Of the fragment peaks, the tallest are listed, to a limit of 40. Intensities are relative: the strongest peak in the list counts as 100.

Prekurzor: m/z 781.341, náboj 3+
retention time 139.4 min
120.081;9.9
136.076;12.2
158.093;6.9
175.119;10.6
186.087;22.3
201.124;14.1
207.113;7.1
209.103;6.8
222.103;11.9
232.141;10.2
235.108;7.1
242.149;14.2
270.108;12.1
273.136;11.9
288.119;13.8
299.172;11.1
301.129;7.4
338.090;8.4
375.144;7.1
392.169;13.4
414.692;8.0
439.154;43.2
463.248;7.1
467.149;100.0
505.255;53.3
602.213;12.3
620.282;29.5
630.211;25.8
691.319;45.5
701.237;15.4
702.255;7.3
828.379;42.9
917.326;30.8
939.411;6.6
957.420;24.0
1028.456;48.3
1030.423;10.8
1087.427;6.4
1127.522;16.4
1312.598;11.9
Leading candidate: C[Pyro-carbamidomethyl]WHYATDIGQVAEHADLC[Carbamidomethyl]GR
Est. probability: 70%
Competing matches: other, probability 30%
Labelled peaks: 136.08: immonium Y; 158.09: y1-NH3; 175.12: y1; 186.09: int(GQ); 207.11: int(YA-CO); 209.10: int(HA); 232.14: y2; 235.11: int(YA); 270.11: int(ATD-H2O); 273.14: int(HY-CO); 288.12: int(ATD); 299.17: int(IGQ); 301.13: int(HY); 375.14: y3-NH3; 392.17: y3; 414.69: y7++; 439.15: a3; 467.15: b3; 505.26: y4; 620.28: y5; 630.21: b4; 691.32: y6; 828.38: y7; 917.33: b7; 939.41: y8-H2O; 957.42: y8; 1028.46: y9; 1087.43: b9; 1127.52: y10; 1312.60: y12

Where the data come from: Species in the dataset: Candida albicans and Proteus mirabilis HI4320. The sample: strain: HI4320; medium: KBM cell culture medium; treatment: none (unconditioned medium); time: 5 h. The digestion used trypsin. Source instrument: Q Exactive HF.